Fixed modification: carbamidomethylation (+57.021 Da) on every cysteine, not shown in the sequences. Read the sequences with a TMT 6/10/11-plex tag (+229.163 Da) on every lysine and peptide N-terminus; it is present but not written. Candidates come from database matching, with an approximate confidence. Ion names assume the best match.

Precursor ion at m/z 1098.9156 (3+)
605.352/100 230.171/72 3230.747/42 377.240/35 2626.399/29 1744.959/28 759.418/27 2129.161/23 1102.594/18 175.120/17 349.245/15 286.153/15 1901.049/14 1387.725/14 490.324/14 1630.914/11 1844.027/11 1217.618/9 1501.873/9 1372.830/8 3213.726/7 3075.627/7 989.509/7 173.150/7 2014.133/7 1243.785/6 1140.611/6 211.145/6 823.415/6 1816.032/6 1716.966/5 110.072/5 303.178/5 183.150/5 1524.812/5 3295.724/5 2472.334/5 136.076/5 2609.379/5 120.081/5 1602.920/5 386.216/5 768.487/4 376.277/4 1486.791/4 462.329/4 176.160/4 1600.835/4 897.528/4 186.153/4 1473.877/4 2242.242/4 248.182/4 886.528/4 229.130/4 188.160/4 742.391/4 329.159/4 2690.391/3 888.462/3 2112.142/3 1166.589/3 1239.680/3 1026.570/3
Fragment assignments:
m/z 175.120: y1 +R
m/z 303.178: y2 +Q
m/z 823.415: y6
m/z 1166.589: y9 +ITE
m/z 2690.391: y21
m/z 377.240: b1 +F
m/z 490.324: b2 +I
m/z 605.352: b3 +D
m/z 886.528: b6 +PLA
m/z 1243.785: b7 +K
m/z 1372.830: b8 +E
m/z 1501.873: b9 +E
m/z 1630.914: b10 +E
m/z 1744.959: b11 +N
m/z 1844.027: b12 +V
m/z 1901.049: b13 +G
m/z 2014.133: b14 +I
m/z 2129.161: b15 +D
m/z 2242.242: b16 +I
m/z 2472.334: b18 +TE
m/z 286.153: y2-NH3
m/z 386.216: y3-CH4SO
m/z 759.418: y6-CH4SO
m/z 888.462: y7-CH4SO
m/z 989.509: y8-CH4SO
m/z 1102.594: y9-CH4SO
m/z 1217.618: y10-CH4SO
m/z 1387.725: y12-CH4SO
m/z 1486.791: y13-CH4SO
m/z 1600.835: y14-CH4SO
m/z 2626.399: y21-CH4SO
m/z 2112.142: b15-NH3
m/z 349.245: a1
m/z 462.329: a2
m/z 1473.877: a9
m/z 1602.920: a10
m/z 1716.966: a11
m/z 1816.032: a12
m/z 183.150: internal PL-CO
m/z 211.145: internal PL
m/z 768.487: internal PLAKE
m/z 897.528: internal PLAKEE
m/z 120.081: imm. F
m/z 136.076: imm. Y
m/z 230.171: intact tag
Best match: FIDPLAKEEENVGIDITEPLYM(ox)QR (0.99)
PTMs: oxidation on M22 | Calculated monoisotopic mass: 3293.7259 Da | Intensity explained: 82% | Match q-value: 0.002 | Source protein: DNA replication licensing factor MCM4 (MCM4, P33991) | Residues: 173-196 | Measured neutral mass: 3293.725 Da

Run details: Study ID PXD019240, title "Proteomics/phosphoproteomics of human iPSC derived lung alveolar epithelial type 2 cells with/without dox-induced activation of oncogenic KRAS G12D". Organism of origin: Homo sapiens. Conditions of this sample: strain: iPSC line with NKX2-1 GFP and SFTPC tdTomato reporters; material: iPSC-derived alveolar epithelial type 2 cells; genotype: doxycycline-inducible KRAS G12D in AAVS1; extract: whole proteome; tmt mix: doxycycline vs vehicle. The digesting enzyme was trypsin. Instrument = Q Exactive HF-X. Multiply charged fragments may be listed at their singly charged m/z, since the data were charge-deconvoluted.